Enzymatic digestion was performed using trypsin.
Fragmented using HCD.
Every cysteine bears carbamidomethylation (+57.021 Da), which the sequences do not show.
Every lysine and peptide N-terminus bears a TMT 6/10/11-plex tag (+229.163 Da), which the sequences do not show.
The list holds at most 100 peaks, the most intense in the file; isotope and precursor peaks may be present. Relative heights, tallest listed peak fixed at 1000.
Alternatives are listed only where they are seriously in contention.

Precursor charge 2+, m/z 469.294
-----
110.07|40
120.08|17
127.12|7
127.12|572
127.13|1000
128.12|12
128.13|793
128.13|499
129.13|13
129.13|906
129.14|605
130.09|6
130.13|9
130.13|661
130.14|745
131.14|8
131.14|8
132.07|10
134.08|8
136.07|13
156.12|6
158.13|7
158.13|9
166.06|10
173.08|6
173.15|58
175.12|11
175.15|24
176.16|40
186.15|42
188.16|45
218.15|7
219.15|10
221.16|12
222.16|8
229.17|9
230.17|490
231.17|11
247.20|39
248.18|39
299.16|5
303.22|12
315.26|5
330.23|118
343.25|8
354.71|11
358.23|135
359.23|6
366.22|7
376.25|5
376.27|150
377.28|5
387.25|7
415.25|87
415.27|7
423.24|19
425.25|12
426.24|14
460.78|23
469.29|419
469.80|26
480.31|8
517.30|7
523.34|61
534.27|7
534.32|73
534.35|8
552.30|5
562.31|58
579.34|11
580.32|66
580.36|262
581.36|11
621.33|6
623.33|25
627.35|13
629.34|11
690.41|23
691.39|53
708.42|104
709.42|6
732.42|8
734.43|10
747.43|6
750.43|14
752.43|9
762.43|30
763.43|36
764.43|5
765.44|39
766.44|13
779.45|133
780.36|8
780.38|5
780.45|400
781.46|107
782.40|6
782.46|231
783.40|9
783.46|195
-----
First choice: none found
Precursor neutral mass: 936.573 Da